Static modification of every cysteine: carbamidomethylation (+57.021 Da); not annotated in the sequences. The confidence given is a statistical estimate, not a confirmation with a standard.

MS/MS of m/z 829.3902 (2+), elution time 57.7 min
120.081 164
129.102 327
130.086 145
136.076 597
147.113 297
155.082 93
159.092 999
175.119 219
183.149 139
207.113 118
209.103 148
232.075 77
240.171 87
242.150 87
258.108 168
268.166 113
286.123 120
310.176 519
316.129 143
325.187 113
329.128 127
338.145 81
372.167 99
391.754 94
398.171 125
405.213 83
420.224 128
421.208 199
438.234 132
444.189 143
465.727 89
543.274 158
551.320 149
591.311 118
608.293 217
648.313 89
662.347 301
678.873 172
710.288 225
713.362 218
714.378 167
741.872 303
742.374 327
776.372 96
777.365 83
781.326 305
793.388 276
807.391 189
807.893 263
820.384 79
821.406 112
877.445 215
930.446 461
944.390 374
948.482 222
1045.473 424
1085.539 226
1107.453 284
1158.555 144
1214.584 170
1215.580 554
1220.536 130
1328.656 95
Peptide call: [+43.0058]-DVWEHAYYLQYK
Chance of being right: 90%
Mods: carbamylation on the N-terminus | Chemical formula: C79H104N18O22 | Mass error: +5.2 ppm | Intensity explained: 54% | Backbone bonds with an ion: 10 of 11 | From protein: Superoxide dismutase [Mn], mitochondrial (SOD2, P04179) | Precursor neutral mass: 1656.766 Da | Stretches of unproven order: D1-V2
Ions assigned:
| m/z | ion |
|---|---|
| 129.102 | y1-H2O |
| 130.086 | y1-NH3 |
| 136.076 | imm Y |
| 147.113 | y1 |
| 159.092 | imm W |
| 209.103 | int. HA |
| 242.150 | int. LQ |
| 258.108 | b2 |
| 310.176 | y2 |
| 316.129 | int. WE |
| 338.145 | int. EHA |
| 372.167 | int. HAY |
| 398.171 | int. AYY |
| 405.213 | int. YLQ |
| 420.224 | y3-H2O |
| 421.208 | y3-NH3 |
| 438.234 | y3 |
| 444.189 | b3 |
| 543.274 | y8 2+ |
| 551.320 | y4 |
| 710.288 | b5 |
| 714.378 | y5 |
| 781.326 | b6 |
| 820.384 | prec-H2O 2+ |
| 877.445 | y6 |
| 944.390 | b7 |
| 948.482 | y7 |
| 1085.539 | y8 |
| 1107.453 | b8 |
| 1214.584 | y9 |
| 1220.536 | b9 |

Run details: Source organism: Homo sapiens. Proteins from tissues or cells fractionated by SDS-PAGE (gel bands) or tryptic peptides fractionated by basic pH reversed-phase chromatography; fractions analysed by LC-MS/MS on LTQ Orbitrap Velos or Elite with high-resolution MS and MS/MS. The spectra were recorded with HCD fragmentation.